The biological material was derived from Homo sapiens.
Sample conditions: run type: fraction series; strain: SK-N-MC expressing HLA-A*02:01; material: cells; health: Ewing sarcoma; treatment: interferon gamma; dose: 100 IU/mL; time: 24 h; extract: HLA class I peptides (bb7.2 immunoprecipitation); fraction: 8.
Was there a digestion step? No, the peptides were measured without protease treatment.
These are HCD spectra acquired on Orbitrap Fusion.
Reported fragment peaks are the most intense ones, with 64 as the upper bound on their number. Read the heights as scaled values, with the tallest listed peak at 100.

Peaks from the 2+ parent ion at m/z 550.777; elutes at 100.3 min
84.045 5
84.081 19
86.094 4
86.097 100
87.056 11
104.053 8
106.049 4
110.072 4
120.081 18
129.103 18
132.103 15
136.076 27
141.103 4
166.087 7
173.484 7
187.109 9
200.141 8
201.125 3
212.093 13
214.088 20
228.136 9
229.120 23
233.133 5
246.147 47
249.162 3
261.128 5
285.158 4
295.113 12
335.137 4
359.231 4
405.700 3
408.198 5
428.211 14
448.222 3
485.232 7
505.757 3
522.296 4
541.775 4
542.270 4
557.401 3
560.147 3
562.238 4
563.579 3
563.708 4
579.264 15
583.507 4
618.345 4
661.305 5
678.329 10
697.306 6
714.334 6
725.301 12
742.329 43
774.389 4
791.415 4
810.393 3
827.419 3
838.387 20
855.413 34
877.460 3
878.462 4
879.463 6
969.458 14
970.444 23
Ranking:
1) FM[Oxidation]LGNYINL (prob. 99%)
PTMs: oxidation on M2
Molecular formula: C51H77N11O14S
Calculated monoisotopic mass: 1099.5372 Da
Explained intensity: 68%
Bonds covered: 6 of 8
Source protein: Interferon-induced protein 44-like (IFI44L, Q53G44)
Position in protein: 64-72
Observed mass: 1099.539 Da
Fragment ions:
mz,ion
86.097,imm(L/I)
246.147,y2
742.329,b6
855.413,b7
136.076,imm(Y)
229.120,y2-NH3
838.387,b7-NH3
120.081,imm(F)
132.103,y1
579.264,b5
969.458,b8
725.301,b6-NH3
295.113,b2
87.056,imm(N)
678.329,b6-CH4SO
228.136,y2-H2O
104.053,imm(M)
714.334,a6
261.128,int M[Oxidation]L
408.198,b3
233.133,int M[Oxidation]L-CO
791.415,b7-CH4SO
542.270,prec-NH3++
285.158,int LGN
522.296,y4
359.231,y3
541.775,prec-H2O++
335.137,int GNY
562.238,b5-NH3
827.419,a7
448.222,int LGNY